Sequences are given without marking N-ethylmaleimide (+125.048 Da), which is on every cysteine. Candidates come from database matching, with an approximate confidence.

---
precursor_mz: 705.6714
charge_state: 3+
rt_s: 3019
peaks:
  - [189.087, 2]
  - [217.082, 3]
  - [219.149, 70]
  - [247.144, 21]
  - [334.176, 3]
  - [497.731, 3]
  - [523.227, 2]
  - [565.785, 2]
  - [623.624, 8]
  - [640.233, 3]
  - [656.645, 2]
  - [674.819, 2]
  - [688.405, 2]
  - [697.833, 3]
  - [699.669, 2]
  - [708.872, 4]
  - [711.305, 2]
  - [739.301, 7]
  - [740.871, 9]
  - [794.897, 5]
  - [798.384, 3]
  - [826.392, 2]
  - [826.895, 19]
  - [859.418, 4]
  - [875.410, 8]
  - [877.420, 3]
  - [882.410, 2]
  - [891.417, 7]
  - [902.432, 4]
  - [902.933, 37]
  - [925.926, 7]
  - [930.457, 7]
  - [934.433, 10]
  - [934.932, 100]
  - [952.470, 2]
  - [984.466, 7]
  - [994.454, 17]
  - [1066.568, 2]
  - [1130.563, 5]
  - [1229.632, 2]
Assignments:
994.454,y8
497.731,y8^2
1130.563,y9
565.785,y9^2
1229.632,y10
740.871,y13^2
798.384,y14^2
826.895,y15^2
891.417,y16^2
934.932,y17^2
623.624,y17^3
984.466,y18^2
656.645,y18^3
247.144,b2
334.176,b3
930.457,y8-CH4SO
1066.568,y9-CH4SO
708.872,y13-CH4SO^2
794.897,y15-CH4SO^2
859.418,y16-CH4SO^2
882.410,y16-H2O^2
902.933,y17-CH4SO^2
925.926,y17-H2O^2
952.470,y18-CH4SO^2
826.392,b16-NH3^2
219.149,a2
699.669,parent-H2O^3
189.087,int. SE-CO
217.082,int. SE
Candidates, best first:
#1 FVSEGDGGHVK[+8.0142]PTTFTM[+15.9949]R[+10.0083]D [99%]
Mods: a heavy SILAC label on K11, oxidation on M17 and a heavy SILAC label on R18; Formula: C78[13C]12H137N19[15N]6O31S; Theoretical neutral mass: 2113.9858 Da; Cleavages seen: 9 of 18; Protein match: Programmed cell death protein 4 (Pdcd4, Q9VY91); Location: 491-509; Species: Drosophila melanogaster; Residues the ladder does not order: G7-H9, P12-D19

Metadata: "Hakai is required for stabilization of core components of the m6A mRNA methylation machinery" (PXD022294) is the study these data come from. The biological source of the sample is Drosophila melanogaster. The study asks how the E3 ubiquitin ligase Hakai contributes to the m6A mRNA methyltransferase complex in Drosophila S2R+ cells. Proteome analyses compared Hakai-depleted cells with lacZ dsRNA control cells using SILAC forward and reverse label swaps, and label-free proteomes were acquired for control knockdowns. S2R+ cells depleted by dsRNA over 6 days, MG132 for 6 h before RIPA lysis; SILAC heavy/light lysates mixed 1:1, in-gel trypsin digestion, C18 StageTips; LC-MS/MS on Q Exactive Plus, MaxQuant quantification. Experimental condition: strain: S2R+; material: cells; silac mix: Hakai knockdown (heavy) vs lacZ control knockdown (light), forward. Digestion enzyme: trypsin. For these measurements the instrument was Q Exactive Plus and fragmentation was done by HCD.